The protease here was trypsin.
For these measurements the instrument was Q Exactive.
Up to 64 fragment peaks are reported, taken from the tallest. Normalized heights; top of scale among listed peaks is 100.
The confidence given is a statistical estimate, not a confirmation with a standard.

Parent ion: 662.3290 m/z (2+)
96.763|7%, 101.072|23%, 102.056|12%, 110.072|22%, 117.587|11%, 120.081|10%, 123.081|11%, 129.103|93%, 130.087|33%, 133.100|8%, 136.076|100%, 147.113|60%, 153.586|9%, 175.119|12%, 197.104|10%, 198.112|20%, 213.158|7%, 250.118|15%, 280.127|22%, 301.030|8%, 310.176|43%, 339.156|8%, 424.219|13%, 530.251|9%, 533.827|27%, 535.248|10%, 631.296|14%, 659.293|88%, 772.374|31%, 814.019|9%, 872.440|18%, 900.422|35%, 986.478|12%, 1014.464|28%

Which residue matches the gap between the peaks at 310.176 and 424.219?
The interval measures 114.043 and matches asparagine (N), residue mass 114.043.

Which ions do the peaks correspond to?
y1 +K 147.113; y2 +Y 310.176; y3 +N 424.219; b5 530.251; b6 +E 659.293; b7 +I 772.374; b8 +Q 900.422; b9 +N 1014.464; y1-H2O 129.103; y1-NH3 130.087; y4-NH3 535.248; b2-NH3 197.104; a6 631.296; a8 872.440; a9 986.478; immonium Q 101.072; immonium E 102.056; immonium Y 136.076

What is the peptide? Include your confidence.
GRANMEIQNYK, very strong, 99%

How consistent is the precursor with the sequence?
The calculated m/z comes out at 662.3273, for an error of +2.5 ppm.

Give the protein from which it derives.
Uncharacterized protein (NITMOv2_1002, A0A0K2G9A6), residues 35 to 45.

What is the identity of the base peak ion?
m/z 136.076 = immonium Y; the immonium ion of tyrosine.